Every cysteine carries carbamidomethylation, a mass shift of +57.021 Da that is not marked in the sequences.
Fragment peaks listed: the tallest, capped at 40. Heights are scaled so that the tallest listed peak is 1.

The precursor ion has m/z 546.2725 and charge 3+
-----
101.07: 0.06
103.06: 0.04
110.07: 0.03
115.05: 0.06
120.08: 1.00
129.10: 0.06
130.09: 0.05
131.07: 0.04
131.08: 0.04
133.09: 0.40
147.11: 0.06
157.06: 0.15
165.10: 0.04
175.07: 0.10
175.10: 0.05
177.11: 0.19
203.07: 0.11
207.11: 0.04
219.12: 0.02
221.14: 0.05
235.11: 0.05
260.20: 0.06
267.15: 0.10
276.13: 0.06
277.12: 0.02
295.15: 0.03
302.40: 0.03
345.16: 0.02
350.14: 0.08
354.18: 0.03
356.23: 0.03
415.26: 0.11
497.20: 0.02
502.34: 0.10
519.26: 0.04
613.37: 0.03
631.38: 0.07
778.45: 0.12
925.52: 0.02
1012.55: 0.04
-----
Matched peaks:
y1 +K: 147.11
y2 +L: 260.20
y3 +K(gg): 502.34
y4 +E: 631.38
y5 +F: 778.45
y6 +F: 925.52
y7 +S: 1012.55
b2 +SD: 203.07
b3 +F: 350.14
b4 +F: 497.20
y1-18: 129.10
y1-17: 130.09
y4-18: 613.37
a2: 175.07
int SF-28: 207.11
int SF: 235.11
int FF-28: 267.15
int FQ: 276.13
int FE: 277.12
int FF: 295.15
int K(gg)L: 356.23
int FEK(gg): 519.26
imm. Q: 101.07
imm. F: 120.08
Match: SDFFQSFFEK(gg)LK - 0.99
Mods: a diglycine remnant of ubiquitin on K10; Elemental formula: C78H109N17O22; Theoretical neutral mass: 1635.7933 Da; Matched intensity: 65%; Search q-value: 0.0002; Protein: Poly(A) polymerase gamma (PAPOLG, Q9BWT3); Species: Homo sapiens; Residues the ladder does not order: S1-D2

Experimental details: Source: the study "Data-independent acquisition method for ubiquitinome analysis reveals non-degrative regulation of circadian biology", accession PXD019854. Species of origin: Homo sapiens. The sample: strain: U2OS; material: cells; treatment: MG132 (proteasome inhibitor); dose: 10 µM; time: 4 h; medium: DMEM with 10% fetal bovine serum; extract: diGly (K-ε-GG) antibody enrichment; fraction: pool P1. Protease used: trypsin. The instrument was Q Exactive, and the fragmentation method was HCD.